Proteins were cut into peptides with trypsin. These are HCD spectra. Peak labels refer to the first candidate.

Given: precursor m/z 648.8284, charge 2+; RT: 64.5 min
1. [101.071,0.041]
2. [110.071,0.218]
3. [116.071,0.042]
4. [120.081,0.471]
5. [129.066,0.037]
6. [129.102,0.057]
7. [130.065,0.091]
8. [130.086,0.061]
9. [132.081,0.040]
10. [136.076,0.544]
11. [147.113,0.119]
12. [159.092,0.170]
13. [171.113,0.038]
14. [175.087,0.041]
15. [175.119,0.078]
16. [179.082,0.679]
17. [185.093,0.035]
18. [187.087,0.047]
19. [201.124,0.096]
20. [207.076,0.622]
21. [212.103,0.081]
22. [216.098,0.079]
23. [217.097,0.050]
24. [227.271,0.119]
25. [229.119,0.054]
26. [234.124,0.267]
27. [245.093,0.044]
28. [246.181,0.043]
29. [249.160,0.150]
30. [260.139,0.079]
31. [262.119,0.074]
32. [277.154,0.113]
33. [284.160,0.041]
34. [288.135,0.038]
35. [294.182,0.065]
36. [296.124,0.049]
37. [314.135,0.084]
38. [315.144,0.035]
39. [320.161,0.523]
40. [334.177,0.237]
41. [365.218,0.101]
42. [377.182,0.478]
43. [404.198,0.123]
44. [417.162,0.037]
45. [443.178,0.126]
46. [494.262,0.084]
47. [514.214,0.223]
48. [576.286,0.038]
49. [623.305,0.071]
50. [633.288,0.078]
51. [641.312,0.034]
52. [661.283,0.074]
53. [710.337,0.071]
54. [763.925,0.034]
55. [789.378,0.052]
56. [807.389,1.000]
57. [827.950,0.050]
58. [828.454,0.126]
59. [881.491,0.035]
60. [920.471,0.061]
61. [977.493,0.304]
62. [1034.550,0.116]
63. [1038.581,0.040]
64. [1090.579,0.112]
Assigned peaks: 120.081 = imm(F), 129.102 = y1-H2O+, 130.086 = y1-NH3+, 136.076 = imm(Y), 147.113 = y1+, 171.113 = int LG, 179.082 = a1+, 185.093 = int PS, 207.076 = b1+, 277.154 = y2-NH3+, 294.182 = y2+, 296.124 = int PSE-H2O, 314.135 = int PSE, 320.161 = b2+, 365.218 = y3+, 377.182 = b3+, 404.198 = y7++, 417.162 = int SEEA, 443.178 = int PSEE, 494.262 = y4+, 514.214 = int PSEEA, 623.305 = y5+, 661.283 = int PSEEAF, 710.337 = y6+, 789.378 = y7-H2O+, 807.389 = y7+, 920.471 = y8+, 977.493 = y9+, 1090.579 = y10+
Likeliest peptide: (carb)-YLGLPSEEAFK (fairly confident, 90%)
Elemental formula: C60H89N13O19 | Theoretical neutral mass: 1295.6398 Da | Precursor error: +1.9 ppm | Bond coverage: 10 of 10 | Observed mass: 1295.642 Da